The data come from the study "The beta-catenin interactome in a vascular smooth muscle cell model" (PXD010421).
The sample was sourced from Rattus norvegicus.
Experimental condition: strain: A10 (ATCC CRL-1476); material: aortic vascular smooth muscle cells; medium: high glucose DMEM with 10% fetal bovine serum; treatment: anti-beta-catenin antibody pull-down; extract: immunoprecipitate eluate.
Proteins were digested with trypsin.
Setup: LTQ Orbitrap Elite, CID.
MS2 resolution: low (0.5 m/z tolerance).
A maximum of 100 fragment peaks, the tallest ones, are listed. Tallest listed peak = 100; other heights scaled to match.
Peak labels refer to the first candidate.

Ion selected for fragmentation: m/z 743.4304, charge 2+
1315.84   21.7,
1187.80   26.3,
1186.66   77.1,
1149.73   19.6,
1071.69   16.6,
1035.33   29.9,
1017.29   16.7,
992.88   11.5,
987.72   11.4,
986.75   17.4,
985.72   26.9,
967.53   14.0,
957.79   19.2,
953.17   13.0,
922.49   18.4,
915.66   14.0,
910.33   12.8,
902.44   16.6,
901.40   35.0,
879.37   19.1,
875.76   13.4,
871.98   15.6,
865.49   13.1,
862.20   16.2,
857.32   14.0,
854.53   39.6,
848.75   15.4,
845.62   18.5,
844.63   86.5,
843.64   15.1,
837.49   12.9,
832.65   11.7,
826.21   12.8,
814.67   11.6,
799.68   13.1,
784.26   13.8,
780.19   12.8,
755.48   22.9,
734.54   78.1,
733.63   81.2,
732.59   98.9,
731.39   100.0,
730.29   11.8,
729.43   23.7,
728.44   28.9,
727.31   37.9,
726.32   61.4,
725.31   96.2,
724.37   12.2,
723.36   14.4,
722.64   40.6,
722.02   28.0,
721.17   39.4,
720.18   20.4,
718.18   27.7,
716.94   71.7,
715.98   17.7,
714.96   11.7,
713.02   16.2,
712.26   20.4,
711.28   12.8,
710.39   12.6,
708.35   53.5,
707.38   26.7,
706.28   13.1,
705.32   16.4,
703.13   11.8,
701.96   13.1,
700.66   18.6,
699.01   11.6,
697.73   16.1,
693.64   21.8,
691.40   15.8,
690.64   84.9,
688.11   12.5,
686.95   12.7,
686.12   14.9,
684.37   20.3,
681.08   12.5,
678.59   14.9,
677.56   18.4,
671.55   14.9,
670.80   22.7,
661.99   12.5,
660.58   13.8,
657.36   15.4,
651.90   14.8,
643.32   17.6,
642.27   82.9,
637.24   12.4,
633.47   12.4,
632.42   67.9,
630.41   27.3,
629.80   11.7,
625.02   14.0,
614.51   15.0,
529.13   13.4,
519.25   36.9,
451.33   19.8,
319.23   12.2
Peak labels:
mz,ion
319.23,y3
519.25,y5
632.42,y6
731.39,y7
844.63,y8
1071.69,y10
1186.66,y11
1315.84,y12
529.13,b4
642.27,b5
854.53,b7
967.53,b8
633.47,y6 iso1
643.32,b5 iso1
845.62,y8 iso1
1187.80,y11 iso1
Interpretation: (+57.02)-LEDNLLVLTVATK
Probability correct: 0.40
Also possible: LE(+57.02)DNLLVLTVATK 0.30
These differ only in where the modification sits.